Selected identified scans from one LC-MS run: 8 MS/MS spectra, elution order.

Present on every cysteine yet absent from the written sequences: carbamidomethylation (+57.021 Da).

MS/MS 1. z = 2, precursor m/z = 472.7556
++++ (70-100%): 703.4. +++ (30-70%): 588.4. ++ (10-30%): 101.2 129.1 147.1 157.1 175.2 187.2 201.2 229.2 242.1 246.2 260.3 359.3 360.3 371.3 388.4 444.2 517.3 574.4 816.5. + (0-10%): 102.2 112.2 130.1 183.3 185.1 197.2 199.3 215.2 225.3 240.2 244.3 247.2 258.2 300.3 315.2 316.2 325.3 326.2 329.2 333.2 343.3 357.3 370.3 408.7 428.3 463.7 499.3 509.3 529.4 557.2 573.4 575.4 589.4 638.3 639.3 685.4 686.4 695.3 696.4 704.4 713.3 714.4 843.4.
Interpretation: GALDAEQLK
Assignment confidence: 0.99
Modified residues: none
Molecular formula: C40H69N11O15
Theoretical neutral mass: 943.4975 Da
Order not fixed by the main ion series: none
Peak identities:
* 147.1 = y1
* 260.3 = y2
* 388.4 = y3
* 517.3 = y4
* 588.4 = y5
* 703.4 = y6
* 816.5 = y7
* 408.7 = y7^2
* 444.2 = y8^2
* 129.1 = b2
* 242.1 = b3
* 357.3 = b4
* 428.3 = b5
* 557.2 = b6
* 370.3 = y3-H2O
* 371.3 = y3-NH3
* 499.3 = y4-H2O
* 101.2 = a2
* 329.2 = a4
* 463.7 = parent-H2O^2
* 589.4 = y5 isotope
* 704.4 = y6 isotope

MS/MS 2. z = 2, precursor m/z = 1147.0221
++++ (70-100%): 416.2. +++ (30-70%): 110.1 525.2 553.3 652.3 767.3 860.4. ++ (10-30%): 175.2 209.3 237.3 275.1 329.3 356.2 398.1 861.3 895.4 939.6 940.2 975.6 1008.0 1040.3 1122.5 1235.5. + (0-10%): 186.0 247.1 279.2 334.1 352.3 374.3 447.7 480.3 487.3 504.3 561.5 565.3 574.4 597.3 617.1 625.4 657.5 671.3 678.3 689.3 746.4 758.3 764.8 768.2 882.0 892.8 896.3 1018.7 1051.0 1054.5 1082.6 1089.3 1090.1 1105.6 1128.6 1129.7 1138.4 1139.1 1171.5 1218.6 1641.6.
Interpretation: DYHHVDKYIFDNGQGGSGQR
Assignment confidence: 0.99
Modified residues: none
Molecular formula: C99H141N31O33
Theoretical neutral mass: 2292.0308 Da
Order not fixed by the main ion series: D1-Y2, G16-Q19
Peak identities:
* 175.2 = y1
* 504.3 = y5
* 561.5 = y6
* 689.3 = y7
* 746.4 = y8
* 860.4 = y9
* 975.6 = y10
* 1122.5 = y11
* 1235.5 = y12
* 1641.6 = y15
* 939.6 = y17^2
* 1008.0 = y18^2
* 279.2 = b2
* 416.2 = b3
* 553.3 = b4
* 652.3 = b5
* 767.3 = b6
* 895.4 = b7
* 1171.5 = b9
* 487.3 = y5-NH3
* 671.3 = y7-H2O
* 1105.6 = y11-NH3
* 1218.6 = y12-NH3
* 398.1 = b3-H2O
* 1040.3 = b8-H2O
* 525.2 = a4
* 110.1 = Imm-H
* 768.2 = b6 isotope
* 861.3 = y9 isotope
* 896.3 = b7 isotope

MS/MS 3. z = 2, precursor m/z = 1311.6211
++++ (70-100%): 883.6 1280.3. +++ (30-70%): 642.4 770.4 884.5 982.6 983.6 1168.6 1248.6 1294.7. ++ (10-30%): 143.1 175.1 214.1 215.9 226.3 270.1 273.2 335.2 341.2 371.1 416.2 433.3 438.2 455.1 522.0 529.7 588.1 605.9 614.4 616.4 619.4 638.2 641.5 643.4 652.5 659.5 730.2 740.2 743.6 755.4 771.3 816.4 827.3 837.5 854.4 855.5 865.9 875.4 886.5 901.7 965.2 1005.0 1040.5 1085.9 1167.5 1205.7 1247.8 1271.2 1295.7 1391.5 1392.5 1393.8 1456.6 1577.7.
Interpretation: KPDNWEIVGKPQSQEAYGCM[Oxidation]LR
Assignment confidence: 0.99
Modified residues: oxidation on M20
Molecular formula: C113H176N32O36S2
Theoretical neutral mass: 2621.2366 Da
Order not fixed by the main ion series: K1-P2, G9-K10, P11-E15, A16-Y17, G18-L21
Peak identities:
* 175.1 = y1
* 652.5 = y5
* 886.5 = y7
* 226.3 = b2
* 341.2 = b3
* 455.1 = b4
* 641.5 = b5
* 770.4 = b6
* 883.6 = b7
* 982.6 = b8
* 1167.5 = b10
* 270.1 = y2-H2O
* 438.2 = b4-NH3
* 1247.8 = b11-NH3 or y21^2
* 771.3 = b6 isotope
* 884.5 = b7 isotope

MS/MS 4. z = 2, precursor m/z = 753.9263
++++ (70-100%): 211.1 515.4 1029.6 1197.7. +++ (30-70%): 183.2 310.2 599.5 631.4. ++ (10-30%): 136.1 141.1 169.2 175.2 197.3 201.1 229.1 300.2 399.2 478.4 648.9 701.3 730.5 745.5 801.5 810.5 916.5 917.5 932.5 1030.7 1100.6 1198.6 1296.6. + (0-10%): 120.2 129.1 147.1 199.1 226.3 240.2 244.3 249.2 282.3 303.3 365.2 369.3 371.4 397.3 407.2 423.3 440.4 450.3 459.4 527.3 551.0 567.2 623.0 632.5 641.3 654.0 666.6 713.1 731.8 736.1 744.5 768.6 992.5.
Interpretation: LPVPAPMAVGAVQTR
Assignment confidence: 0.99
Modified residues: none
Molecular formula: C67H115N19O18S
Theoretical neutral mass: 1505.8388 Da
Order not fixed by the main ion series: L1-P2, G10-T14
Peak identities:
* 175.2 = y1
* 631.4 = y6
* 730.5 = y7
* 801.5 = y8
* 932.5 = y9
* 1029.6 = y10
* 515.4 = y10^2
* 1100.6 = y11
* 551.0 = y11^2
* 1197.7 = y12
* 599.5 = y12^2
* 1296.6 = y13
* 648.9 = y13^2
* 211.1 = b2
* 310.2 = b3
* 407.2 = b4
* 478.4 = b5
* 183.2 = a2
* 282.3 = a3
* 450.3 = a5
* 632.5 = y6 isotope
* 1030.7 = y10 isotope
* 1198.6 = y12 isotope

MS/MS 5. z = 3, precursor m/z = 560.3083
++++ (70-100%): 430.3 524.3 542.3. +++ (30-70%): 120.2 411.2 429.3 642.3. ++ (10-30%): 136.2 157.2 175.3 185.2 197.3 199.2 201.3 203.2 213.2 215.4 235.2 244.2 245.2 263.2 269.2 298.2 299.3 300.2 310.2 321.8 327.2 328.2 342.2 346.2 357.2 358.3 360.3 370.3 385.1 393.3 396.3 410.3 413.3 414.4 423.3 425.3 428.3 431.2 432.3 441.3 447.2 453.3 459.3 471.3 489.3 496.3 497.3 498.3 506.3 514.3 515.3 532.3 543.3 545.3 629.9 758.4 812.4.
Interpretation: AIDLLNQVGIPDPASR
Assignment confidence: 0.99
Modified residues: none
Molecular formula: C73H123N21O24
Theoretical neutral mass: 1677.9050 Da
Order not fixed by the main ion series: A1-I2, D3-L4, L5-V8, G9-I10, P13-S15
Peak identities:
* 175.3 = y1
* 430.3 = y4
* 545.3 = y5
* 642.3 = y6
* 812.4 = y8
* 185.2 = b2
* 413.3 = b4
* 157.2 = a2 or y1-H2O
* 431.2 = y4 isotope

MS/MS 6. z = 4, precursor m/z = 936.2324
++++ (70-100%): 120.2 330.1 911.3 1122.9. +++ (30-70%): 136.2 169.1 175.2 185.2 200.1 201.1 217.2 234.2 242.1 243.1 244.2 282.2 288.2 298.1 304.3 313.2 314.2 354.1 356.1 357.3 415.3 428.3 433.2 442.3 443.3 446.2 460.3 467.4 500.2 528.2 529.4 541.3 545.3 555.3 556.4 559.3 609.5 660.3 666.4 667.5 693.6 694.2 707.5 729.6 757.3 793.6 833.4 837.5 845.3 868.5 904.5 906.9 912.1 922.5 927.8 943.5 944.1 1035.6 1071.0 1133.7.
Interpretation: TDSAALTNEDTIVVTAAQQNLQAPGVSTITADEIRK
Assignment confidence: 0.90
Modified residues: none
Molecular formula: C157H265N45O60
Theoretical neutral mass: 3740.9068 Da
Order not fixed by the main ion series: T1-D2, T7-A16, A17-V26, S27-D32, E33-K36
Peak identities:
* 545.3 = y4
* 1133.7 = y10
* 1071.0 = y20^2
* 217.2 = b2
* 304.3 = b3
* 446.2 = b5
* 559.3 = b6
* 660.3 = y5 or b7

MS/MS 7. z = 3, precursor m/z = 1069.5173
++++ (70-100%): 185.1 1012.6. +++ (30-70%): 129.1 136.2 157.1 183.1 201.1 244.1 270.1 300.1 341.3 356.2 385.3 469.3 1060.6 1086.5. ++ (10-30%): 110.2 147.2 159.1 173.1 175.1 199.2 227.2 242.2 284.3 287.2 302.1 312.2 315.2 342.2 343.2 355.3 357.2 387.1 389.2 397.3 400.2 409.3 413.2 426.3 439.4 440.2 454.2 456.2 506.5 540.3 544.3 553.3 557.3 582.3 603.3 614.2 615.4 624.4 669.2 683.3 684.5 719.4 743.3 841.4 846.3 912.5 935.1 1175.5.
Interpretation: ALVGLTEAPEELAEGDYICYPGDQAHIFK
Assignment confidence: 0.90
Modified residues: only the fixed ones
Molecular formula: C144H216N34O47S
Theoretical neutral mass: 3205.5278 Da
Order not fixed by the main ion series: A1-L2, T6-E7, A8-C19, P21-D23, H26-F28
Peak identities:
* 147.2 = y1
* 544.3 = y4
* 615.4 = y5
* 743.3 = y6
* 1012.6 = y9
* 1175.5 = y10
* 185.1 = b2
* 284.3 = b3
* 341.3 = b4
* 454.2 = b5
* 684.5 = b7
* 129.1 = y1-H2O
* 389.2 = y3-H2O
* 841.4 = y7-NH3
* 157.1 = a2
* 110.2 = Imm-H
* 136.2 = Imm-Y

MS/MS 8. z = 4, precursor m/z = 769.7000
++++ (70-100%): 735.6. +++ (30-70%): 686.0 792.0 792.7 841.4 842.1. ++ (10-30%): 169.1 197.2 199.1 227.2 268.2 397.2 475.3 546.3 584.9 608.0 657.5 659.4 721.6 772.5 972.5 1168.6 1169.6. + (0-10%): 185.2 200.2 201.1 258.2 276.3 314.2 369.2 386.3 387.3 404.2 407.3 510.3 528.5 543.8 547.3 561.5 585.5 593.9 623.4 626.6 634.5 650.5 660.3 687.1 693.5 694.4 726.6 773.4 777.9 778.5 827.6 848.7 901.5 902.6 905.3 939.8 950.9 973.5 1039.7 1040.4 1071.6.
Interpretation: IIPPLVASIVDGHQVGVIVPVAELLAAQEK
Assignment confidence: 0.99
Modified residues: none
Molecular formula: C142H239N35O40
Theoretical neutral mass: 3074.7744 Da
Order not fixed by the main ion series: P3-V17, I18-V19, E29-K30
Peak identities:
* 276.3 = y2
* 404.2 = y3
* 475.3 = y4
* 546.3 = y5
* 659.4 = y6
* 772.5 = y7
* 901.5 = y8
* 972.5 = y9
* 1071.6 = y10
* 1168.6 = y11
* 584.9 = y11^2
* 227.2 = b2
* 848.7 = b17^2
* 258.2 = y2-H2O
* 386.3 = y3-H2O
* 199.1 = a2
* 547.3 = y5 isotope
* 660.3 = y6 isotope
* 902.6 = y8 isotope
* 973.5 = y9 isotope
* 1169.6 = y11 isotope

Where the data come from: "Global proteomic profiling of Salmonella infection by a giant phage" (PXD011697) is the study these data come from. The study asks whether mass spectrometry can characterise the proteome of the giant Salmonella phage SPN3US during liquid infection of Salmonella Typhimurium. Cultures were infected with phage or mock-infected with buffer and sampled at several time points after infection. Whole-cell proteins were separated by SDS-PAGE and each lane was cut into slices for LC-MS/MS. The enzyme used for digestion was trypsin. Data were collected on Orbitrap Fusion Lumos. Expect fragment mass errors of up to 0.5 m/z.